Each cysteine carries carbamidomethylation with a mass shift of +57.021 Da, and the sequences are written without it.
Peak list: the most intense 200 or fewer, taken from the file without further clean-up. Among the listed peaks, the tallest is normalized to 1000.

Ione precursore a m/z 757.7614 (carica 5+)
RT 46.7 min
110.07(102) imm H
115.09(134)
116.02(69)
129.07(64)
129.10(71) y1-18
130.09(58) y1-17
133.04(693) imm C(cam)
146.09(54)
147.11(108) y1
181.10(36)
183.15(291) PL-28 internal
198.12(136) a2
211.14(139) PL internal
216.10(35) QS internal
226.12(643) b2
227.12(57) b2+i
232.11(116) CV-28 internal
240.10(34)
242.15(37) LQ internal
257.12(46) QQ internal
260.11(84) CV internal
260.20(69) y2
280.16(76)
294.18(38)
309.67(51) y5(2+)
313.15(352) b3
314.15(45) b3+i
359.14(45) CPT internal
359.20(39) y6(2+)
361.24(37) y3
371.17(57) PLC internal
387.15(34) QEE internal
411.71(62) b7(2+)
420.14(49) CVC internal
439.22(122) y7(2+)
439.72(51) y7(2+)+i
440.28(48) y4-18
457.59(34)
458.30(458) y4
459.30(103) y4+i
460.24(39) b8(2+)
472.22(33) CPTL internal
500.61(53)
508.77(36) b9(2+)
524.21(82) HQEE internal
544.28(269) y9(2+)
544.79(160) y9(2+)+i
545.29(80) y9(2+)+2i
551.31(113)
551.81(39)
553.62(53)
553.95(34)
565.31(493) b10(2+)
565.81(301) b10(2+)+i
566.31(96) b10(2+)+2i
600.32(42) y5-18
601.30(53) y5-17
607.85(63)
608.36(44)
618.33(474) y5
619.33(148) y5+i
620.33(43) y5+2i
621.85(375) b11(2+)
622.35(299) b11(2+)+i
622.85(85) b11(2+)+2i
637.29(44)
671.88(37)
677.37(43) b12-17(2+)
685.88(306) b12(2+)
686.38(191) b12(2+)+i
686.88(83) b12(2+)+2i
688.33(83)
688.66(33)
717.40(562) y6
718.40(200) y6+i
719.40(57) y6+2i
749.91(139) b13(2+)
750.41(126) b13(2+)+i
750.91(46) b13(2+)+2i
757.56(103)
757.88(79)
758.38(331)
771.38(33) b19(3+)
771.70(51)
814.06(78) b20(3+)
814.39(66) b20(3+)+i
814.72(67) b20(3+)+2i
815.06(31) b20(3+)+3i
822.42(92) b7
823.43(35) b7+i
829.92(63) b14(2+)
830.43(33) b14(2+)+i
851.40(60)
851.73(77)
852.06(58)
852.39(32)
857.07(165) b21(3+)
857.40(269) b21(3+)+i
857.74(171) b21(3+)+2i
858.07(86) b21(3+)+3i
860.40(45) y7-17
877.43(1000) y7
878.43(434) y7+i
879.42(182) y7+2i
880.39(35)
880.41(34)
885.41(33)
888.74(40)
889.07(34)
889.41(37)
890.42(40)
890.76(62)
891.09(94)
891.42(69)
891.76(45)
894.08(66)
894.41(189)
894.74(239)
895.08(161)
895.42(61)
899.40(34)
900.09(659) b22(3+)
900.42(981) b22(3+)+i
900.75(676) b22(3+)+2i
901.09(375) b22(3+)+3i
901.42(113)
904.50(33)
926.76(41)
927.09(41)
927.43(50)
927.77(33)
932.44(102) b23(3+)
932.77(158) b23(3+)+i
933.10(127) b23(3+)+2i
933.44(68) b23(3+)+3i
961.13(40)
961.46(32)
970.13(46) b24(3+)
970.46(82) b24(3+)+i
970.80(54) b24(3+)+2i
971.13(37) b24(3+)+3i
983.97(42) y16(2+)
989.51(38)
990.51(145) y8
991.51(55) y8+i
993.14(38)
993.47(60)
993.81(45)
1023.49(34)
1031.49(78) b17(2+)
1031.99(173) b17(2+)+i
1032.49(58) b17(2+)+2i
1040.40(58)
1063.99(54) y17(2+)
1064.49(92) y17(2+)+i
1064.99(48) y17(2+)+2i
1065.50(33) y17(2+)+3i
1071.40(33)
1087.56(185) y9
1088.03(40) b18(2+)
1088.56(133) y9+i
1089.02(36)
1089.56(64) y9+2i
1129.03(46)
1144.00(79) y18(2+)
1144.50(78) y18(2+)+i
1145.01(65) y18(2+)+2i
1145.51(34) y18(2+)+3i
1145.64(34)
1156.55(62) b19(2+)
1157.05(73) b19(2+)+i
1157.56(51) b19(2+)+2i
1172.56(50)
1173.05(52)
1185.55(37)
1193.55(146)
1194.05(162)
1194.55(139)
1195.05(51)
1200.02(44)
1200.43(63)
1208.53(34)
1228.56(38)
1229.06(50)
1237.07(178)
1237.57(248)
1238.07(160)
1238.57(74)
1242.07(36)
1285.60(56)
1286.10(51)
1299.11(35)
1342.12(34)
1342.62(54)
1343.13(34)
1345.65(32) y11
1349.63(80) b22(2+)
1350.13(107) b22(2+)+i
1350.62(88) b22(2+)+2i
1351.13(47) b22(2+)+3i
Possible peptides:
#1 PQSPQQRPPLLQQCCNELHQEEPLCVCPTLK, confident
Molecular formula: C159H258N48O51S4; Monoisotopic mass: 3783.7953 Da; Precursor mass error: -6.5 ppm; Explained intensity: 75%; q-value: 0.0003; Precursor neutral mass: 3783.771 Da; Stretches of unproven order: P1-Q2, P4-R7, N16-E17

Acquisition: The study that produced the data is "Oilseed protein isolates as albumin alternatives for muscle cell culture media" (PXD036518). Sample conditions: organism: Brassica napus; material: rapeseed protein isolate; extract: alkaline extraction, acid precipitation, soluble at pH 7.2, ultrafiltration 3 kDa. Protein digestion was performed with trypsin. Instrument: Orbitrap Exploris 480 (fragmentation by HCD).